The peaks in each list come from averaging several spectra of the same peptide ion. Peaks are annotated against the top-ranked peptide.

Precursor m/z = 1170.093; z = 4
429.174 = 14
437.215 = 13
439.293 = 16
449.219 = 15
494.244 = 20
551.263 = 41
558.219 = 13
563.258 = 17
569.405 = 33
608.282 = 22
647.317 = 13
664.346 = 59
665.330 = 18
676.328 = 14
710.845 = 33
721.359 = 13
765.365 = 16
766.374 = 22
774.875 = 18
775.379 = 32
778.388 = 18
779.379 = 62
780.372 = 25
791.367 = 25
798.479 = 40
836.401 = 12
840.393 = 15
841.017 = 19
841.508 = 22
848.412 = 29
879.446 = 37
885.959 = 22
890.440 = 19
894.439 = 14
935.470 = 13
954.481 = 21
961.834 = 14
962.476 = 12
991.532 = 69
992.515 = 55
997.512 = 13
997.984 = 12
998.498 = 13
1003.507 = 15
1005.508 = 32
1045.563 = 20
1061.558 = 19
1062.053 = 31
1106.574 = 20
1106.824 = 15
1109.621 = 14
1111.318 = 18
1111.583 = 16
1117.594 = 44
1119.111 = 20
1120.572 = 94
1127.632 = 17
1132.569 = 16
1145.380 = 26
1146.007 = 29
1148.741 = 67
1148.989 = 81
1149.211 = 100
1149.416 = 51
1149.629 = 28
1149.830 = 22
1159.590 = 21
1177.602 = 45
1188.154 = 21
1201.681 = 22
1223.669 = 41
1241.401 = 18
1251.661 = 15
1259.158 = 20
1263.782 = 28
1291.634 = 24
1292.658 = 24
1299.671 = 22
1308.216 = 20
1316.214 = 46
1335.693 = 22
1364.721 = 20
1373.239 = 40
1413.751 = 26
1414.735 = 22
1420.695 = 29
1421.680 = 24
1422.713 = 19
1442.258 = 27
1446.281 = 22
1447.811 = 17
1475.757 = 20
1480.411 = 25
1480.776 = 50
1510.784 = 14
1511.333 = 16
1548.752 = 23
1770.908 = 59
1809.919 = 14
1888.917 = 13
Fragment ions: int(GNEQ) (429.174) | b4 (437.215) | int(EHNI) (494.244) | b5 (551.263) | b6-NH3 (647.317) | b6 (664.346) | b13++ (710.845) | b14-NH3++ (766.374) | b14++ (774.875) | b14++ M+1 (775.379) | b7 (779.379) | b7 M+1 (780.372) | b15++ (848.412) | b17++ (962.476) | b9 (991.532) | b18++ (997.984) | b18++ M+1 (998.498) | b10 (1120.572) | b11-H2O (1159.590) | b11 (1177.602) | b12 (1291.634) | b12 M+1 (1292.658) | b13 (1420.695) | b13 M+1 (1421.680) | b14 (1548.752) | y32-NH3++ (1770.908)
Proposed peptides:
- LGEHNIDVLEGNEQFIN[Deamidated]AAKIITHPNFN[Deamidated]GNTLDNDIMLIKLS (about even)
- LGEHNIDVLEGNEQFIN[Deamidated]AAKIITHPNFNGN[Deamidated]TLDNDIMLIKLS (less likely)
- LGEHNIDVLEGNEQFIN[Deamidated]AAKIITHPNFNGNTLDN[Deamidated]DIMLIKLS (less likely)
- LGEHNIDVLEGNEQFIN[Deamidated]AAKIITHPN[Deamidated]FNGNTLDNDIMLIKLS (less likely)
The fragments leave the site open.

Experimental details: The biological source of the sample is Escherichia coli. Spectra were acquired by HCD fragmentation.